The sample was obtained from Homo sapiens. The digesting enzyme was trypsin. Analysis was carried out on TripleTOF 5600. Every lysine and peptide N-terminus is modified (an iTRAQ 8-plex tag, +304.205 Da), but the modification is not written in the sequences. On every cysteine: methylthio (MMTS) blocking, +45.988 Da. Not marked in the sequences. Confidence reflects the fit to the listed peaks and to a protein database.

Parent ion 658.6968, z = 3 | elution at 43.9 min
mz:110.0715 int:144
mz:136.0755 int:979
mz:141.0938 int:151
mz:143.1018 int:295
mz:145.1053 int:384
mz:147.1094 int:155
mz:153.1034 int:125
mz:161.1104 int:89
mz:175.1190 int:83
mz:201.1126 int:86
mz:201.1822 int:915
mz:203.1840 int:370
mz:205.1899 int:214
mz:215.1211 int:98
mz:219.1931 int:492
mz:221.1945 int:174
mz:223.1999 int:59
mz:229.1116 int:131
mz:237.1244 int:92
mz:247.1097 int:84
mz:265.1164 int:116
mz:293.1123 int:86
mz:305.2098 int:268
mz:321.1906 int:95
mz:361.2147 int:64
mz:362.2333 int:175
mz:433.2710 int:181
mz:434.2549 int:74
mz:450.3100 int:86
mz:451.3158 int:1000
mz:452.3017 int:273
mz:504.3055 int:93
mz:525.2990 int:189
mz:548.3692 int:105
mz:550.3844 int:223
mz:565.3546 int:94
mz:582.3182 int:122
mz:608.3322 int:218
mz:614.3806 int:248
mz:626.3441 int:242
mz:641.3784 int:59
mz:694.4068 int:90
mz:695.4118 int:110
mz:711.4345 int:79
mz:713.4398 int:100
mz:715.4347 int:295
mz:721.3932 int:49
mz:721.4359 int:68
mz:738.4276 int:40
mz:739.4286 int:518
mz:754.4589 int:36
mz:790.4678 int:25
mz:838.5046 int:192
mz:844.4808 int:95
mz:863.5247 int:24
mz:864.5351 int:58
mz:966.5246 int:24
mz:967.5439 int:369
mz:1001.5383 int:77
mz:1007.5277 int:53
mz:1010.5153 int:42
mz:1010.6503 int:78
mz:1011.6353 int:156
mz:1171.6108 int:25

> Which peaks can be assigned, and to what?
451.32 = y1 +K, 614.38 = y2 +Y, 715.43 = y3 +T, 844.48 = y4 +E, 1007.53 = y5 +Y, 362.23 = b1 +G, 525.30 = b2 +Y, 626.34 = b3 +T, 739.43 = b4 +L, 838.50 = b5 +V, 967.54 = b6 +E, 608.33 = b3-H2O, 711.43 = a4, 136.08 = imm Y, 305.21 = tag ion

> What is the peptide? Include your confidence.
GYTLVEYETYK
P(correct): 99%
Other candidates: n/a

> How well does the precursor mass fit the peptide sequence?
Against the calculated m/z of 658.6942, the error is +4.0 ppm.

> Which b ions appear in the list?
b1, b2, b3, b4, b5 and b6.

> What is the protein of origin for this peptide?
RNA-binding protein 8A (RBM8A, Q9Y5S9), residues 115 to 125.